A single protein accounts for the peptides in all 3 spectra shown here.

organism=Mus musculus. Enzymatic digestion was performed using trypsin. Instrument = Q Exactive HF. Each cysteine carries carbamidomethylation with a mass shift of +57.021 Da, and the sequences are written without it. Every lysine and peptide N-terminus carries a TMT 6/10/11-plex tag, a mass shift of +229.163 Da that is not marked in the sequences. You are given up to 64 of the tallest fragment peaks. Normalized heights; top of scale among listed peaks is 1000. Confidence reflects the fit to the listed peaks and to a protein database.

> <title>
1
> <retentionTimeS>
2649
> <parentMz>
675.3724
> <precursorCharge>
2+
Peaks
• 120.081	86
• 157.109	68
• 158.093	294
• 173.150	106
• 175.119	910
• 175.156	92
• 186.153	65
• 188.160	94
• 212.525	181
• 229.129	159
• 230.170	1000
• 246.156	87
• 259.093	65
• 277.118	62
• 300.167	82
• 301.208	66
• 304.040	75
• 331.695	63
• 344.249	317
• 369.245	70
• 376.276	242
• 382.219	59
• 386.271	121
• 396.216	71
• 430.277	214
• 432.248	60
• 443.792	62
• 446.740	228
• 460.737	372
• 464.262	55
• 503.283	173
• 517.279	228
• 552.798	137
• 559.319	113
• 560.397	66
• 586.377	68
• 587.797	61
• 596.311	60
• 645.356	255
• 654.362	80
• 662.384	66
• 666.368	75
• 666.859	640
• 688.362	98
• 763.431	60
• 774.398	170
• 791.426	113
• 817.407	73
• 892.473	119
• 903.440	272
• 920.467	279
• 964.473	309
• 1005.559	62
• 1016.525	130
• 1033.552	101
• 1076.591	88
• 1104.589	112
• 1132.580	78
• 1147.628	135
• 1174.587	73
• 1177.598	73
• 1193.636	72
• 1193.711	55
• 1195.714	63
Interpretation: RFEEELAAR (high)
Matched peaks:
120.081,imm. F
157.109,y(1)-H2O
158.093,y(1)-NH3
175.119,y(1)
229.129,y(2)-NH3
230.170,tag ion
246.156,y(2)
259.093,int EE
277.118,int FE
300.167,y(3)-NH3
386.271,b(1)
396.216,b(4)^2
430.277,y(4)
460.737,b(5)^2
517.279,b(6)^2
552.798,b(7)^2
559.319,y(5)
645.356,b(3)-NH3
662.384,b(3)
666.368,precursor-H2O^2
666.859,precursor-NH3^2
688.362,y(6)
763.431,a(4)
774.398,b(4)-NH3
791.426,b(4)
817.407,y(7)
892.473,a(5)
903.440,b(5)-NH3
920.467,b(5)
964.473,y(8)
1005.559,a(6)
1016.525,b(6)-NH3
1033.552,b(6)
1076.591,a(7)
1104.589,b(7)

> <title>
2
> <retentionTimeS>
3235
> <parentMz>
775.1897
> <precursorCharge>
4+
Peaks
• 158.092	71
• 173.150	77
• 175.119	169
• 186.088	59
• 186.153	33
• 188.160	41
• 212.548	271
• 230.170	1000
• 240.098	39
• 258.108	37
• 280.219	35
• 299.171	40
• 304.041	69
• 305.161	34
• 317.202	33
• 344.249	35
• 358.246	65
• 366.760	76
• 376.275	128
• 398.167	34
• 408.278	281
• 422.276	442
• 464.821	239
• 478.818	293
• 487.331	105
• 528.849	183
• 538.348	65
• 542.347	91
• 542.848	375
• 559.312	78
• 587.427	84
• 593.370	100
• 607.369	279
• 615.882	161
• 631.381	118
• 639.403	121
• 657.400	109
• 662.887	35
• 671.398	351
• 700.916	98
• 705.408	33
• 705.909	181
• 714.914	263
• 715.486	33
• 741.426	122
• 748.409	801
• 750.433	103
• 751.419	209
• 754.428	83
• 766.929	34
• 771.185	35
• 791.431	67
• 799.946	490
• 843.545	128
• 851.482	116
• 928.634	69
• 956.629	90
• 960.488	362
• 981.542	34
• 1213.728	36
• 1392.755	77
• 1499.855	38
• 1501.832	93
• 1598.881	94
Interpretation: KQQLQEQSAPPSKPDGQLQFR (high)
Matched peaks:
158.092,y(1)-NH3
175.119,y(1)
186.088,int GQ
230.170,tag ion
240.098,int QE-H2O
258.108,int QE
299.171,int GQL
305.161,y(2)-NH3
358.246,b(2)^2
398.167,int PDGQ
422.276,b(3)^2
478.818,b(4)^2
542.347,int PSK
542.848,b(5)^2
587.427,b(1)
607.369,b(6)^2
639.403,int PPSK
662.887,b(7)-NH3^2
671.398,b(7)^2
705.909,b(8)-H2O^2
714.914,b(8)^2
715.486,b(2)
741.426,b(9)-H2O^2
748.409,y(6)
750.433,b(9)^2
751.419,y(11)^2
754.428,int PSKPD
791.431,y(12)-NH3^2
799.946,y(12)^2
843.545,b(3)
851.482,int PPSKPD
928.634,a(4)
956.629,b(4)
960.488,y(8)
1213.728,b(6)
1499.855,b(9)
1501.832,y(11)
1598.881,y(12)

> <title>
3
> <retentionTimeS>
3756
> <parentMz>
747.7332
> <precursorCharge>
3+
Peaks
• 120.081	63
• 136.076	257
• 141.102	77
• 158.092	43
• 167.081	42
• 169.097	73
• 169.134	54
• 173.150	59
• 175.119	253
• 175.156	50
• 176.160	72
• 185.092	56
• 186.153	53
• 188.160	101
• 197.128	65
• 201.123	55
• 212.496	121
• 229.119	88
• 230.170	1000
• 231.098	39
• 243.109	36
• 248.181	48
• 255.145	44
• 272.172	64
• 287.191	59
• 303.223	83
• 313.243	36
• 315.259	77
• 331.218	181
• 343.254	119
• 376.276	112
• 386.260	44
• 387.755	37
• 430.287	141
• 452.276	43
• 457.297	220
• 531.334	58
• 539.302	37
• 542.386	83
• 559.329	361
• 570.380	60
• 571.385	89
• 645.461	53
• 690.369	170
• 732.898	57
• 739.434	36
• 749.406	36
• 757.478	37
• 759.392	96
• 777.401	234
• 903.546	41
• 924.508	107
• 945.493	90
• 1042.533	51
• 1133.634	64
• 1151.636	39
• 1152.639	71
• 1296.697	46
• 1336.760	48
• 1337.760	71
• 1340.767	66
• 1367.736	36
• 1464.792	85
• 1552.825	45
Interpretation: TVEMSPAYTEEELKR (high)
Matched peaks:
136.076,imm. Y
158.092,y(1)-NH3
175.119,y(1)
230.170,tag ion
303.223,a(1)
331.218,b(1)
387.755,y(4)^2
430.287,b(2)
452.276,y(5)^2
531.334,a(3)
559.329,b(3)
645.461,y(3)
690.369,b(4)
732.898,y(10)^2
749.406,a(5)
757.478,y(4)-NH3
759.392,b(5)-H2O
777.401,b(5)
903.546,y(5)
945.493,b(7)
1133.634,y(7)
1296.697,y(8)
1367.736,y(9)
1464.792,y(10)

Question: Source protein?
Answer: Nucleobindin-1 (Nucb1, Q02819).

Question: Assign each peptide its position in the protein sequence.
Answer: TVEMSPAYTEEELKR (334-348), RFEEELAAR (348-356), KQQLQEQSAPPSKPDGQLQFR (399-419).

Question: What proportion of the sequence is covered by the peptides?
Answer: 10% of the sequence (44 out of 459 residues).